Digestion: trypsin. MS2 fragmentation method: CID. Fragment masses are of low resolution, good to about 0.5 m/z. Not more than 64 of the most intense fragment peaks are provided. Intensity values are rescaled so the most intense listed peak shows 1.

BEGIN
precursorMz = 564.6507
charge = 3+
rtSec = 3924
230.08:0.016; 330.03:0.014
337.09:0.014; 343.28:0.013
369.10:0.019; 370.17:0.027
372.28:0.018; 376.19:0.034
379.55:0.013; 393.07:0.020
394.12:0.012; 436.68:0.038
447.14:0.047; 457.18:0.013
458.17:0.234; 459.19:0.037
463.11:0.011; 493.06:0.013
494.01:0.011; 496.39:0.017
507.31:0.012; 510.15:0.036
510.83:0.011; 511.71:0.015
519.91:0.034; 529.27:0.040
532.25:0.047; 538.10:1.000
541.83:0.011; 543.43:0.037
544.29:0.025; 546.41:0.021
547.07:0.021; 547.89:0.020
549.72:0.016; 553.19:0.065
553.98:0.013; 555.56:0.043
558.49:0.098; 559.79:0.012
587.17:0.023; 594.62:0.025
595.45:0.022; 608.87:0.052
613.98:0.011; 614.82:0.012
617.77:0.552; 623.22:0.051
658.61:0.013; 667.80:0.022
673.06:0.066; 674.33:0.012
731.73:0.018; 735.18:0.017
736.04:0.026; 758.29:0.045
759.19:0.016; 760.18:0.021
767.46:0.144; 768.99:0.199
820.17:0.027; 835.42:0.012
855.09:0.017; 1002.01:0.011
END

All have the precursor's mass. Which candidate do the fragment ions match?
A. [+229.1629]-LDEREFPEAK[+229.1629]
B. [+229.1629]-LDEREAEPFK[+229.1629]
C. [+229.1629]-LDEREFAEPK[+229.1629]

Option A. The b and y ions that match come to 16 for A, 10 for B and 13 for C.

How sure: 99%
Fragment assignments:
y1 376.19
b5 2+ 436.68
y2 447.14
b2 458.17
b2 isotope 459.19
b6 2+ 510.15
y7 2+ 553.19
b3 587.17
y8 2+ 617.77
b8 2+ 623.22
y5 820.17